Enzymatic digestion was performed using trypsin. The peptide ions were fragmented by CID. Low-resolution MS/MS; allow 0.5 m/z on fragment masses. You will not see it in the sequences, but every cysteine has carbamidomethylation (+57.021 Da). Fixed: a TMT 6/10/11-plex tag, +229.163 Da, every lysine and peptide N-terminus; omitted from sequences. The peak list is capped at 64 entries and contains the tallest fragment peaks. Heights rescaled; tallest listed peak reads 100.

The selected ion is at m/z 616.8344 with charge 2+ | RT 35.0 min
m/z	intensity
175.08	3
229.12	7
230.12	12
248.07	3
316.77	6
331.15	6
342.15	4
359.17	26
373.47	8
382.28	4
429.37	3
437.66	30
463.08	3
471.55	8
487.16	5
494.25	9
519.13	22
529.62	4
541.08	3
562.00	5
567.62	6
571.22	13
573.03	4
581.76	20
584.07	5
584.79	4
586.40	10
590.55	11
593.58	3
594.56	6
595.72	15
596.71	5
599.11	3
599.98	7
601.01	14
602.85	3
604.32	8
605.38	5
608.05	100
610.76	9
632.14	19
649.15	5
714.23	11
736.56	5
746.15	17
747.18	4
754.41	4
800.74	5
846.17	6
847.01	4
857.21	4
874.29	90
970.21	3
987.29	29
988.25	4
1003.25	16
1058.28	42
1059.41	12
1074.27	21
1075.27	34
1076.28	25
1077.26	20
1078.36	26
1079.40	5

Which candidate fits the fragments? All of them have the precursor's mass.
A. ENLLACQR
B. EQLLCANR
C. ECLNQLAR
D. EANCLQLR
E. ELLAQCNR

C. Matching b and y ions: 7 for A, 10 for B, 12 for C, 6 for D and 5 for E.

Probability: 99%
Fragment matches: 175.08 [y1+], 487.16 [y4+], 601.01 [y5+], 714.23 [y6+], 874.29 [y7+], 437.66 [y7++], 519.13 [b2+], 632.14 [b3+], 746.15 [b4+], 987.29 [b6+], 1058.28 [b7+], 342.15 [y3-NH3+], 584.07 [y5-NH3+], 970.21 [b6-NH3+], 331.15 [a1+], 604.32 [a3+], 359.17 [y3+ or b1+], 608.05 [precursor-H2O++], 747.18 [b4+ iso1], 988.25 [b6+ iso1], 1059.41 [b7+ iso1]